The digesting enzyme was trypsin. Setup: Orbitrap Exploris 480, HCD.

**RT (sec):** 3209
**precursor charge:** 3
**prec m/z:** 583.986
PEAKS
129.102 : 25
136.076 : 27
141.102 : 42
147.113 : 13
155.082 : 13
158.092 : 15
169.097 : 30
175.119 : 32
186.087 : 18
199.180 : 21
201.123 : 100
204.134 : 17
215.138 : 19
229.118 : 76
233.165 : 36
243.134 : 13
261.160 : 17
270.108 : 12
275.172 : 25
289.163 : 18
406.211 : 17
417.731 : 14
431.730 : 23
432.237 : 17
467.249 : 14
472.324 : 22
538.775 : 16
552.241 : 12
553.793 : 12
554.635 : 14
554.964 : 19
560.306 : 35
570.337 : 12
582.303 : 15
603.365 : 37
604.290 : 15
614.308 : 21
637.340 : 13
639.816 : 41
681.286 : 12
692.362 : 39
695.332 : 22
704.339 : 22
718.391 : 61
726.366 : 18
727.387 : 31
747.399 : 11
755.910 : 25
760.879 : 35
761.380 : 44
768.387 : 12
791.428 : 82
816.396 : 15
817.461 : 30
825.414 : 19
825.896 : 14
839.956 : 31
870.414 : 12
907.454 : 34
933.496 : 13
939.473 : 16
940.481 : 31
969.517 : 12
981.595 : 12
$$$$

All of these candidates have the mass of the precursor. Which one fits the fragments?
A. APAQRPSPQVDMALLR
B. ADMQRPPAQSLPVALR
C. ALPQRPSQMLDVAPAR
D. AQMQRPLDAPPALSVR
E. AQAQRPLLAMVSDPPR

Pick A, APAQRPSPQVDMALLR. Per candidate, the matched b and y ions number 12 for A, 2 for B, 2 for C, 3 for D and 2 for E.

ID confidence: high, 99%
Fragment ions: 141.10 is a2 | 158.09 is y1-NH3 | 169.10 is b2 | 175.12 is y1 | 467.25 is b9²⁺ | 472.32 is y4 | 560.31 is y15³⁺ | 603.37 is y5 | 637.34 is internal PAQRPS | 639.82 is b12²⁺ | 718.39 is y6 | 747.40 is y13-NH3²⁺ | 755.91 is y13²⁺ | 791.43 is y14²⁺ | 817.46 is y7 | 839.96 is y15²⁺ | 933.50 is b9